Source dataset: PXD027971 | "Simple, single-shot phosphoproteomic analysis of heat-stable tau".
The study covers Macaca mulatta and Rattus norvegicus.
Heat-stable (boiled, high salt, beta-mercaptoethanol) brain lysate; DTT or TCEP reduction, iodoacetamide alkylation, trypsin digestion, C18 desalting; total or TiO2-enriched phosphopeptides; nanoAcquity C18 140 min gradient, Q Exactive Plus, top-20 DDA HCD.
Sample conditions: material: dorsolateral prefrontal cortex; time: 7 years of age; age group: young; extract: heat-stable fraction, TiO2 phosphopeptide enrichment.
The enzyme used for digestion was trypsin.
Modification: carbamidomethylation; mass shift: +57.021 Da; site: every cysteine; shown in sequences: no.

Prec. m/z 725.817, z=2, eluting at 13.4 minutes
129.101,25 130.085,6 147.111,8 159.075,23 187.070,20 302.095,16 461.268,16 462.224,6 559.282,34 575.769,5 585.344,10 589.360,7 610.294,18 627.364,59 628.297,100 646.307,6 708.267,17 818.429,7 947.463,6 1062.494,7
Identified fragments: y1 +K (147.111) | y4 +GEK (461.268) | y5 +K (589.360) | y7 +ND (818.429) | y8 +E (947.463) | y9 +D (1062.494) | b2 +DA (187.070) | b3 +D (302.095) | y1-H2O (129.101) | y1-NH3 (130.085) | a2 (159.075)
What it could be: {"DADSDENDKGEKK": "high"}
PTMs: none
Monoisotopic mass: 1449.6219 Da
Bond coverage: 8 of 12
Observed mass: 1449.619 Da
Stretches of unproven order: D1-A2, N7-D8, G10-K12